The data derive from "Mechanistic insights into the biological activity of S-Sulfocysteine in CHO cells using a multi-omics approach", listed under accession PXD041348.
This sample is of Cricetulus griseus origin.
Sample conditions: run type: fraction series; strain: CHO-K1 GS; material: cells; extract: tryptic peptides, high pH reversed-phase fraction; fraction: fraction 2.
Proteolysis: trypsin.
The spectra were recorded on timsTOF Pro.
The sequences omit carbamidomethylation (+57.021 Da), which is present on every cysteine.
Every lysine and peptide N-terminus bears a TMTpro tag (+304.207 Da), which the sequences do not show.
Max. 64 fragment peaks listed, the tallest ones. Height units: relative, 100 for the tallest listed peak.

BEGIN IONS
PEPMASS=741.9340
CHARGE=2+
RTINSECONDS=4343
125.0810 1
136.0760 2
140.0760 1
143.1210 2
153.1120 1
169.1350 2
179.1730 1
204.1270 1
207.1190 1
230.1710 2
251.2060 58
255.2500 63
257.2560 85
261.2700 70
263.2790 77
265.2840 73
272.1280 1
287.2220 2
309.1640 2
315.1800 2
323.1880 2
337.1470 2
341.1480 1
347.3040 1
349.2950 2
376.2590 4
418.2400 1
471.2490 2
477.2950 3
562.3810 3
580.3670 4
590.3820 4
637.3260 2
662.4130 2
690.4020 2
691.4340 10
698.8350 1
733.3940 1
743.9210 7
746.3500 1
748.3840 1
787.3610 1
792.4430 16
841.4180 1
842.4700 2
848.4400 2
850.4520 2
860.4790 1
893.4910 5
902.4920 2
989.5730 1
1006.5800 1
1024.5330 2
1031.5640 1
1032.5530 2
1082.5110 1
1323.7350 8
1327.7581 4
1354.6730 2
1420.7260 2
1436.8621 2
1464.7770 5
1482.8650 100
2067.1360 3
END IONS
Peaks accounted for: 580.37 -> y2 +EK, 792.44 -> y4 +PD, 893.49 -> y5 +T, 1006.58 -> y6 +I, 376.26 -> b1 +A, 477.30 -> b2 +T, 590.38 -> b3 +I, 691.43 -> b4 +T, 1032.55 -> b7 +PDE, 562.38 -> a3, 1482.87 -> p
Candidate: ATITPDEK
Confidence: very likely, 85%
Modified residues: only the fixed ones; Formula: C53[13C]14H113N11[15N]4O21; Monoisotopic mass: 1481.8587 Da; Cleavages seen: 6 of 7; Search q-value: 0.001; Measured neutral mass: 1481.853 Da; Peptide ends: one end was not made by the enzyme